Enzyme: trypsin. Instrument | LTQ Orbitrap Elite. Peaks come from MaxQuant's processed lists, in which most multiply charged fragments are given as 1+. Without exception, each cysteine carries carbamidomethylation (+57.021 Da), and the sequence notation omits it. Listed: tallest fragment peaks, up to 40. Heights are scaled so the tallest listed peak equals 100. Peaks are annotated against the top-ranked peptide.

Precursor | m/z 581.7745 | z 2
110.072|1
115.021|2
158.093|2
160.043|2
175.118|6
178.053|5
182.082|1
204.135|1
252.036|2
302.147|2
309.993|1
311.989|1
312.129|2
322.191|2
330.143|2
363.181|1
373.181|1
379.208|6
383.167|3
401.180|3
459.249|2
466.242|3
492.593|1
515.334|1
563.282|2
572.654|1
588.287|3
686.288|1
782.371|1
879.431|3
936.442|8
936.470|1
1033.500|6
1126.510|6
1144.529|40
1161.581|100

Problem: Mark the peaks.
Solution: imm H (110.07), y1-NH3 (158.09), y1 (175.12), y2 (322.19), y5 2+ (363.18), y6-NH3 2+ (383.17), y3 (459.25), y4 (588.29), b7-H2O (686.29), y6 (782.37), y7 (879.43), y8 (936.44), y9 (1033.50)

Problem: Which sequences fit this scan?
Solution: EPGPGHEHFR [high]

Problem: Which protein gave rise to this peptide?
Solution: pre-mRNA 3' end processing protein WDR33 (WDR33, Q9C0J8), residues 1187 to 1196.

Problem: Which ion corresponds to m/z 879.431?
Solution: What appears at m/z 879.431 is y7, namely the last 7 residues (PGHEHFR), charge 1+.